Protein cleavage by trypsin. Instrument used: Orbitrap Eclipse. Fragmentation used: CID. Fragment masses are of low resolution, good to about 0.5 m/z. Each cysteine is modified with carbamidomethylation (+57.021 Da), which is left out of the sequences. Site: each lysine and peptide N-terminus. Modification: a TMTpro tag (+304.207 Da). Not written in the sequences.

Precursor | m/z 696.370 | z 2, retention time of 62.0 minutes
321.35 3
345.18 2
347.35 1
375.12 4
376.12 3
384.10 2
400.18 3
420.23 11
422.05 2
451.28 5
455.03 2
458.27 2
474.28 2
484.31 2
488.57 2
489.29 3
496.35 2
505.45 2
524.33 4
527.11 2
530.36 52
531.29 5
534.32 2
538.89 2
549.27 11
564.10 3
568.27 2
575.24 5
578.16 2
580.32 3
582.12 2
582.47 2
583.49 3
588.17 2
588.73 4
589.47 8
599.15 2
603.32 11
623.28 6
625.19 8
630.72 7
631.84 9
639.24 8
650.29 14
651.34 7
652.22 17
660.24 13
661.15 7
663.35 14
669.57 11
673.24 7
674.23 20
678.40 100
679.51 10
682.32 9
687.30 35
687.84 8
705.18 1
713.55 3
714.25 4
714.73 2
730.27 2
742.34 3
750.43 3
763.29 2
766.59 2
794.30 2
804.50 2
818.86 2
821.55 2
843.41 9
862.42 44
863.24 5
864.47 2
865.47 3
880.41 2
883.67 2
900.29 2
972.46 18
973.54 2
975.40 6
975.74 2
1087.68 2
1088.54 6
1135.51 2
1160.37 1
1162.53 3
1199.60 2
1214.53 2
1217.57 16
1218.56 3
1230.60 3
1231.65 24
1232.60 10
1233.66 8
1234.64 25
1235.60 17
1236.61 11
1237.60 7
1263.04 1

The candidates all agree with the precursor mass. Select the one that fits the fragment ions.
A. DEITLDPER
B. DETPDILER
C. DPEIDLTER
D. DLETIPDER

Answer: B
Matched b and y ions: 9 for A, 12 for B, 4 for C and 7 for D.

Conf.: firm
Ions assigned: [(530.36, "y4"), (862.42, "b5"), (687.30, "precursor-H2O²⁺"), (972.46, "y8"), (1217.57, "b8"), (650.29, "b3"), (549.27, "b2"), (420.23, "b1"), (843.41, "y7"), (651.34, "b3+i"), (1088.54, "b7"), (975.40, "b6"), (863.24, "b5+i"), (742.34, "y6"), (400.18, "y3-NH3"), (1218.56, "b8+i"), (973.54, "y8+i")]